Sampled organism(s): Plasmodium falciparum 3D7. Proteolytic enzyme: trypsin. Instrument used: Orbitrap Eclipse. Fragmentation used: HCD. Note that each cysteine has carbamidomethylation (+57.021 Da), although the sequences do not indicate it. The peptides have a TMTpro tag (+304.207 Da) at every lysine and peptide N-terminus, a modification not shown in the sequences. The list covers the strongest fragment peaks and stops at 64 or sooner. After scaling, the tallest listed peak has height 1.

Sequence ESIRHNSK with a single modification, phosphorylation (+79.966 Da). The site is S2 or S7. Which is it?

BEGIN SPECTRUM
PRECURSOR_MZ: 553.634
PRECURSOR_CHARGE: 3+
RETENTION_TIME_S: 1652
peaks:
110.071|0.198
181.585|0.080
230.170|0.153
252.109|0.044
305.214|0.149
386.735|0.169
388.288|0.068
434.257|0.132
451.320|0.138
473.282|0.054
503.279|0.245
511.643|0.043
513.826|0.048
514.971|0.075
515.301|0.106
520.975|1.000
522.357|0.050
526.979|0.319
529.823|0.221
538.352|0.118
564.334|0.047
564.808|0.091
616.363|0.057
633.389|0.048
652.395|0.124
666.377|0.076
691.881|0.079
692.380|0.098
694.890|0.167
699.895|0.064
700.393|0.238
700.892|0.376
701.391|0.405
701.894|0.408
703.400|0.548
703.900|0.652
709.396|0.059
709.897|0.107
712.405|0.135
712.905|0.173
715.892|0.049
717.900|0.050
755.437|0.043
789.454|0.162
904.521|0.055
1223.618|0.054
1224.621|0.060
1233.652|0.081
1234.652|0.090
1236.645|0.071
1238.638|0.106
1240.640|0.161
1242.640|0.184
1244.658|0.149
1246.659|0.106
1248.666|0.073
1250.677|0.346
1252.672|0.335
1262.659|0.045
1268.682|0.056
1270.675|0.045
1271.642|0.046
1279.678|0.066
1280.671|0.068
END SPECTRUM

Position of the modification: S2. Written out: ES(+79.97)IRHNSK. The assignment to S2 agrees with y6(2+) at 529.823, y3 at 652.395 and y4 at 789.454, while the assignment to S7 does not.

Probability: 99%
Explained peaks: 520.975 (prec-H3PO4(3+)) | 503.279 (b2-H3PO4) | 529.823 (y6(2+)) | 110.071 (imm(H)) | 386.735 (b4-H3PO4(2+)) | 789.454 (y4) | 305.214 (whole tag) | 451.320 (y1) | 434.257 (b1) | 652.395 (y3) | 538.352 (y2) | 616.363 (b3-H3PO4) | 473.282 (y5(2+)) | 564.334 (y7-H3PO4(2+))